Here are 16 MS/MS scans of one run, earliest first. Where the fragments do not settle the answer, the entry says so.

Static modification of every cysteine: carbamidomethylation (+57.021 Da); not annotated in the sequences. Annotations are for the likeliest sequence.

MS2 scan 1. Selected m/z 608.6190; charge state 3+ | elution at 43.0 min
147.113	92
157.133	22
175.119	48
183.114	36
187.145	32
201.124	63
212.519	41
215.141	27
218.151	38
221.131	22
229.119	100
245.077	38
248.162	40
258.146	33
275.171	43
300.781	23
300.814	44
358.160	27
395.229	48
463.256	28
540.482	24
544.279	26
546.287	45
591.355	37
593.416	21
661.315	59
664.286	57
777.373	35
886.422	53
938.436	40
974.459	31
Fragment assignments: 147.11 (y1) | 275.17 (y2) | 546.29 (y5) | 661.32 (y6) | 886.42 (y8) | 229.12 (b2) | 358.16 (b3) | 258.15 (y2-NH3) | 201.12 (a2) | 245.08 (internal DE)
Possible peptides:
  IDEIEHNSPQDAAEQK (very likely)
Mass error: +1.0 ppm

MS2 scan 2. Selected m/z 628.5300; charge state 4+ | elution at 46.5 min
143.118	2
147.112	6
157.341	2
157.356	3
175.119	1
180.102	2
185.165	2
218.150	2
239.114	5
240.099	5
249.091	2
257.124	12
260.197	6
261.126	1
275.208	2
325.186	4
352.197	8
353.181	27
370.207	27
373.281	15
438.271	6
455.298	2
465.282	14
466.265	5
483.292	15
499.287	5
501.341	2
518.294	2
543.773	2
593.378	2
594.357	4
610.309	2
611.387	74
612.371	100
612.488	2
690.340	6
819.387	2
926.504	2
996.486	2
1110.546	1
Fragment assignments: 147.11 (y1) | 275.21 (y2) | 518.29 (y5) | 690.34 (y7) | 819.39 (y8) | 249.09 (a2)
Possible peptides:
  M(ox)ETEEVKEQINEDTEGDGGEKK (toss-up)

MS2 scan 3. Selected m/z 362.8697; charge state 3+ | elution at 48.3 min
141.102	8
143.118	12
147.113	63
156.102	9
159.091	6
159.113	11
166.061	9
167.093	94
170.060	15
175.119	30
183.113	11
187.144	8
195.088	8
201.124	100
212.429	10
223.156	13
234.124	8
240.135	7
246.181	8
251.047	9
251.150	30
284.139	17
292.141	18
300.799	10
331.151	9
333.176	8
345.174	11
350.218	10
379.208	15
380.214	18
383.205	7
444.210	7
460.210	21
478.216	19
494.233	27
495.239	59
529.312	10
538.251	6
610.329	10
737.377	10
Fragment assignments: 147.11 (y1) | 333.18 (y3) | 167.09 (y3^2) | 737.38 (y6) | 350.22 (b3) | 444.21 (y4-NH3)
Possible peptides:
  VLHLYQGEK (likely)

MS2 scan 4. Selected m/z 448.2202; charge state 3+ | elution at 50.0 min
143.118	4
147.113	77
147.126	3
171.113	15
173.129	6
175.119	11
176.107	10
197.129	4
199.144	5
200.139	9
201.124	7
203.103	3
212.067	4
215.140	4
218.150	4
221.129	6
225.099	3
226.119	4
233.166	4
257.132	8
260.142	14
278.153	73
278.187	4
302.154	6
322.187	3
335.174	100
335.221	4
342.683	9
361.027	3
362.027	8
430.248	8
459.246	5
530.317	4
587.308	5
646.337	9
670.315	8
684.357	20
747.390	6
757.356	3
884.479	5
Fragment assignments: 175.12 (y1) | 322.19 (y2) | 459.25 (y3) | 587.31 (y4) | 684.36 (y5) | 342.68 (y5^2) | 884.48 (y7) | 212.07 (b2-NH3)
Possible peptides:
  NNTESLPQHFR (very likely)
Mass error: -2.8 ppm

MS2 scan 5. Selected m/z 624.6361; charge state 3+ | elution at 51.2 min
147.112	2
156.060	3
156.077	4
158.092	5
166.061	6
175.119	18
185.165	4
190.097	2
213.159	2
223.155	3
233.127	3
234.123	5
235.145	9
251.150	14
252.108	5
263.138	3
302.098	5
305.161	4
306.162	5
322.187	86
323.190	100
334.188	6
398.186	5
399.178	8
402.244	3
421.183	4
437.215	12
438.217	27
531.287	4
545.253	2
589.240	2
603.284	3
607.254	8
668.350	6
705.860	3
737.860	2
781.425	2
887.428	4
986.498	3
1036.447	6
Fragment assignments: 175.12 (y1) | 402.24 (y3) | 531.29 (y4) | 668.35 (y5) | 781.43 (y6) | 737.86 (y12^2) | 251.15 (b2) | 398.19 (b3) | 158.09 (y1-NH3) | 705.86 (y12-CH4SO^2) | 334.19 (b3-CH4SO) | 223.16 (a2)
Possible peptides:
  IHM(ox)PYTNAM(ox)IHEVQR (near certain)
Mass error: +2.5 ppm
Organism: Rattus norvegicus

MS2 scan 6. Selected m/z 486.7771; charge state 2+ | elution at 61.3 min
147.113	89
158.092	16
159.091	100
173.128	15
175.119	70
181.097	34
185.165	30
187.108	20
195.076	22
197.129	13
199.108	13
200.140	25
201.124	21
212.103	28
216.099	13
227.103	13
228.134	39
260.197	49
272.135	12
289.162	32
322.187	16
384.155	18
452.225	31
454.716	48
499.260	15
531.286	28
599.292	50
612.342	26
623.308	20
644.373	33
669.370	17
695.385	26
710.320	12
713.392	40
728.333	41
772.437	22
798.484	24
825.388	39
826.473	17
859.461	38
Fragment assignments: 175.12 (y1) | 531.29 (y4) | 644.37 (y5) | 772.44 (y6) | 859.46 (y7) | 201.12 (b2) | 158.09 (y1-NH3) | 173.13 (a2)
Possible peptides:
  LSQLENLR (near certain)
Mass error: -0.4 ppm
Organism: Rattus norvegicus
Looks chimeric with: M(ox)PEFYNR/2 at m/z 486.72, with 289.16 (y2) | 452.23 (y3) | 599.29 (y4) | 728.33 (y5) | 825.39 (y6)

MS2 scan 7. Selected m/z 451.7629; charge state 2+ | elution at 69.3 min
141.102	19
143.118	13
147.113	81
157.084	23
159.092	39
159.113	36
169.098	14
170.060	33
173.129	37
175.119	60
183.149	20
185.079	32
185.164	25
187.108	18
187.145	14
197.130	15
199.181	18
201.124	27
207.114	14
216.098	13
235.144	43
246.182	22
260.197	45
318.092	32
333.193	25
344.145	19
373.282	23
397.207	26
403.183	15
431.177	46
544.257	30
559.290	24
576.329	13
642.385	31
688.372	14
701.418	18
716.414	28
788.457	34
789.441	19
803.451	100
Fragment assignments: 147.11 (y1) | 260.20 (y2) | 373.28 (y3) | 716.41 (y6) | 803.45 (y7) | 187.11 (b2) | 169.10 (b2-H2O) | 159.11 (a2) | 318.09 (internal SDD) | 344.15 (internal DDI) | 431.18 (internal SDDI)
Possible peptides:
  VSDDIIIK (near certain)
Mass error: -0.9 ppm

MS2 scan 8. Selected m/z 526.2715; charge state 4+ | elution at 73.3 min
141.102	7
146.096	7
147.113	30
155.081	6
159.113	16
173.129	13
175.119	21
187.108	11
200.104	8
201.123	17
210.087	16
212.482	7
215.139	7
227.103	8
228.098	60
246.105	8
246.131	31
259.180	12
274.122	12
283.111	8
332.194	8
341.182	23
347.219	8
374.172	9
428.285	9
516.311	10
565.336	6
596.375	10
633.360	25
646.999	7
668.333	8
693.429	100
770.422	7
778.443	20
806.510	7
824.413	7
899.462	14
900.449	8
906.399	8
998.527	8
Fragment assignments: 147.11 (y1) | 633.36 (y5) | 770.42 (y6) | 899.46 (y7) | 998.53 (y8) | 668.33 (y17^3) | 187.11 (b2) | 159.11 (a2)
Possible peptides:
  VSETRPSTM(ox)VVEHPEFLK (very likely)
Mass error: +2.6 ppm
Organism: Rattus norvegicus

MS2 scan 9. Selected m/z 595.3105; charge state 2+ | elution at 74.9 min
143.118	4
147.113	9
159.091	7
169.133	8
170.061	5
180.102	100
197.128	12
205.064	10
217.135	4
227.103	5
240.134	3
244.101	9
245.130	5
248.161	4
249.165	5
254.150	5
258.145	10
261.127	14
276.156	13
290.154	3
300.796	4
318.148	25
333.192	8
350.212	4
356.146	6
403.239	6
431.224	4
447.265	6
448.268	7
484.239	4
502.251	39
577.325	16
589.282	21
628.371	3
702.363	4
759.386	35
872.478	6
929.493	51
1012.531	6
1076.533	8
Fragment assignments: 147.11 (y1) | 276.16 (y2) | 502.25 (y4) | 589.28 (y5) | 702.36 (y6) | 759.39 (y7) | 872.48 (y8) | 929.49 (y9) | 1076.53 (y10) | 261.13 (b2) | 318.15 (b3) | 258.15 (y2-H2O) | 484.24 (y4-H2O) | 1012.53 (y10-CH4SO) | 197.13 (b2-CH4SO) | 254.15 (b3-CH4SO) | 290.15 (a3) | 205.06 (internal M(ox)G) | 227.10 (internal PE) | 356.15 (internal PEE)
Possible peptides:
  IM(ox)GLGLSPEEK (near certain)
Mass error: +0.4 ppm
Organism: Rattus norvegicus

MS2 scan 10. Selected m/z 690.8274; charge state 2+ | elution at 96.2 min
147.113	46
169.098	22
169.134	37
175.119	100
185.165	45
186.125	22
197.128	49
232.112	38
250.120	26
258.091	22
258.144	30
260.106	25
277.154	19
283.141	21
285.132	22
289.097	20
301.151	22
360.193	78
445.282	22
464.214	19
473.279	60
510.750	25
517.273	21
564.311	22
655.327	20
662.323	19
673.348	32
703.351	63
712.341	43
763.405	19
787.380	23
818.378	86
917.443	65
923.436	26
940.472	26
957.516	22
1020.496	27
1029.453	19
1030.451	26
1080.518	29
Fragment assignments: 175.12 (y1) | 517.27 (y4) | 703.35 (y5) | 818.38 (y6) | 917.44 (y7) | 1080.52 (y8) | 301.15 (b3) | 464.21 (b4) | 169.10 (b2-H2O) | 283.14 (b3-H2O)
Possible peptides:
  VSNYVDWINDR (very likely)
Mass error: -4.9 ppm
Organism: Rattus norvegicus

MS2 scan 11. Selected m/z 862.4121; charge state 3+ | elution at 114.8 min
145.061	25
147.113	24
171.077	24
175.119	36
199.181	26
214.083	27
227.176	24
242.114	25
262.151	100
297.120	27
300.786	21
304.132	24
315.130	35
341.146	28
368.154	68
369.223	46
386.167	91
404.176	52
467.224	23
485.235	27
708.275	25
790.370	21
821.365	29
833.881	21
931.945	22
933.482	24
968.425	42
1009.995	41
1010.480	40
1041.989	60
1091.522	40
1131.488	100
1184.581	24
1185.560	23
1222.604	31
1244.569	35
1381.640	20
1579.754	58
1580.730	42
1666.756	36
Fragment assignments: 175.12 (y1) | 262.15 (y2) | 708.28 (y6) | 821.37 (y7) | 968.43 (y8) | 1131.49 (y9) | 1244.57 (y10) | 1381.64 (y11) | 1579.75 (y13) | 790.37 (y13^2) | 1666.76 (y14) | 833.88 (y14^2) | 1041.99 (y18^2) | 1091.52 (y19^2) | 145.06 (b2) | 404.18 (b5) | 1010.00 (y18-CH4SO^2) | 214.08 (b3-H2O) | 315.13 (b4-H2O) | 386.17 (b5-H2O) | 485.24 (b6-H2O) | 304.13 (internal GVM(ox))
Possible peptides:
  SGSTAVGVM(ox)ISPTHIYFINCGDSR (near certain)
Mass error: +3.7 ppm
Organism: Rattus norvegicus

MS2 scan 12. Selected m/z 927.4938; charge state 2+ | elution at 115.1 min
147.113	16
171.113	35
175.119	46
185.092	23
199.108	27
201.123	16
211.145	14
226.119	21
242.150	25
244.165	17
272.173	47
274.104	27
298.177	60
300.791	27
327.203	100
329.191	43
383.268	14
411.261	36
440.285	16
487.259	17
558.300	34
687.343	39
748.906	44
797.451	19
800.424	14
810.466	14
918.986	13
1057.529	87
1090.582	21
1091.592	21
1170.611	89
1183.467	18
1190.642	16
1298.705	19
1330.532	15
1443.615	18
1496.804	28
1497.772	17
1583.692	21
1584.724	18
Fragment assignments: 175.12 (y1) | 329.19 (y3) | 487.26 (y5) | 558.30 (y6) | 687.34 (y7) | 800.42 (y8) | 1057.53 (y10) | 1170.61 (y11) | 1298.71 (y12) | 1496.80 (y14) | 748.91 (y14^2) | 797.45 (b7) | 918.99 (precursor-NH3^2) | 171.11 (internal PT-CO) | 199.11 (internal PT) | 242.15 (internal QI) | 298.18 (internal VPT) | 327.20 (internal PTK) | 440.29 (internal PTKI)
Possible peptides:
  (pyro)-QFVPTKIEQIEAGTPGR (near certain)
Mass error: +2.6 ppm
Organism: Rattus norvegicus

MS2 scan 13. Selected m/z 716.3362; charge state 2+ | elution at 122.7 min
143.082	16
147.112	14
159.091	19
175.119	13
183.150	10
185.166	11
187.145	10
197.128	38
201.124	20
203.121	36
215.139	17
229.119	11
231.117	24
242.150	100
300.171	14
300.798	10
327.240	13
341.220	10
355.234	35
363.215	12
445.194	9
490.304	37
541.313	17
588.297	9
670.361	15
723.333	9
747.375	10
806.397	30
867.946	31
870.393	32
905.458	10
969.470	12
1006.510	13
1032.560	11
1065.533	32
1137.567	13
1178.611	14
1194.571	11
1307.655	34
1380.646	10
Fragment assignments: 175.12 (y1) | 723.33 (y6) | 870.39 (y7) | 969.47 (y8) | 231.12 (b2) | 588.30 (y5-CH4SO) | 806.40 (y7-CH4SO) | 1006.51 (y9-CH4SO) | 445.19 (b4-H2O) | 203.12 (a2)
Possible peptides:
  MVMTVFACLM(ox)GR (very likely)
Mass error: +2.5 ppm
Organism: Rattus norvegicus

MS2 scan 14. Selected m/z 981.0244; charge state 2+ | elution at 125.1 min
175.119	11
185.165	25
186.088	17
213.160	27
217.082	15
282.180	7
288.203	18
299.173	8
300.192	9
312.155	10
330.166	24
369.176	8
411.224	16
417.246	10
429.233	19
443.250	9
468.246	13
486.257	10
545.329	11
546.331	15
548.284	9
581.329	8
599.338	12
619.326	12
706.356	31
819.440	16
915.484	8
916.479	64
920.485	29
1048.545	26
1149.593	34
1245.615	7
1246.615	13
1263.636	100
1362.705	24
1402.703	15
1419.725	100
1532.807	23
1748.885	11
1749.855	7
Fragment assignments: 175.12 (y1) | 288.20 (y2) | 417.25 (y3) | 548.28 (y4) | 619.33 (y5) | 706.36 (y6) | 819.44 (y7) | 920.49 (y8) | 1048.55 (y9) | 1149.59 (y10) | 1263.64 (y11) | 1362.71 (y12) | 1419.73 (y13) | 1532.81 (y14) | 1748.89 (y16) | 213.16 (b2) | 300.19 (b3) | 429.23 (b4) | 599.34 (b6) | 1245.62 (y11-H2O) | 1246.62 (y11-NH3) | 1402.70 (y13-NH3) | 282.18 (b3-H2O) | 411.22 (b4-H2O) | 581.33 (b6-H2O) | 185.17 (a2) | 217.08 (internal SE) | 312.16 (internal LSE-H2O) | 330.17 (internal LSE) | 443.25 (internal LSEL)
Possible peptides:
  VLSELGVNTQTLSAMEIR (near certain)
Mass error: +2.2 ppm

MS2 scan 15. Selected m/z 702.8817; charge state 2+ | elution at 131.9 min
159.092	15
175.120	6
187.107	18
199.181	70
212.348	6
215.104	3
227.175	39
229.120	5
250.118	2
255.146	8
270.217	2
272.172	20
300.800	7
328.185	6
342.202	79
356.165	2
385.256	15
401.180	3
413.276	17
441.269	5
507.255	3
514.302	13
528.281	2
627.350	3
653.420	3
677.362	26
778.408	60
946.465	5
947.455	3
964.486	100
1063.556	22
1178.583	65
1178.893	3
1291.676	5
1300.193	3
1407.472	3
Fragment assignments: 175.12 (y1) | 272.17 (y2) | 385.26 (y3) | 514.30 (y4) | 677.36 (y5) | 778.41 (y6) | 964.49 (y7) | 1063.56 (y8) | 1178.58 (y9) | 1291.68 (y10) | 227.18 (b2) | 342.20 (b3) | 441.27 (b4) | 627.35 (b5) | 255.15 (y2-NH3) | 947.46 (y7-NH3) | 199.18 (a2) | 413.28 (a4) | 187.11 (internal DV-CO) | 215.10 (internal DV) | 229.12 (internal LD) | 328.19 (internal LDV) | 401.18 (internal DVW) | 159.09 (imm(W))
Possible peptides:
  LLDVWTYELPR (near certain)
Mass error: +2.8 ppm

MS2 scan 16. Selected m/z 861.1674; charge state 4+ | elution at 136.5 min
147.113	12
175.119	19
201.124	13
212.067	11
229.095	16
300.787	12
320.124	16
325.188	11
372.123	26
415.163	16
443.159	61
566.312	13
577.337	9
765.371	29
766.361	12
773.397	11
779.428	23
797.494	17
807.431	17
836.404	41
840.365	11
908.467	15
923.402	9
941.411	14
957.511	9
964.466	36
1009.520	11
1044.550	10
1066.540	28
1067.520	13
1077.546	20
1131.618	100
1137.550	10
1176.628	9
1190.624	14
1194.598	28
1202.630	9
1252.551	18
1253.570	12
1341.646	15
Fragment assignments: 175.12 (y1) | 577.34 (y5) | 779.43 (y7) | 908.47 (y8) | 1009.52 (y9) | 1066.54 (y10) | 1194.60 (y12) | 840.37 (b7) | 941.41 (b8) | 1077.55 (y21-H2O^2) | 923.40 (b8-H2O) | 1252.55 (b11-H2O)
Possible peptides:
  HNPQSEFTLESLVATVTDMFGAGTETTSTTLR (very likely)
Mass error: -0.0 ppm
Organism: Rattus norvegicus

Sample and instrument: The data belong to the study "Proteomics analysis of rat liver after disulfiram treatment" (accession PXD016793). This one is from Rattus norvegicus. Conditions of this sample: strain: Sprague-Dawley; material: liver; treatment: disulfiram; dose: 100 mg/kg body weight; medium: standard diet; time: 12 weeks. Protein cleavage by trypsin. Setup: Q Exactive, HCD.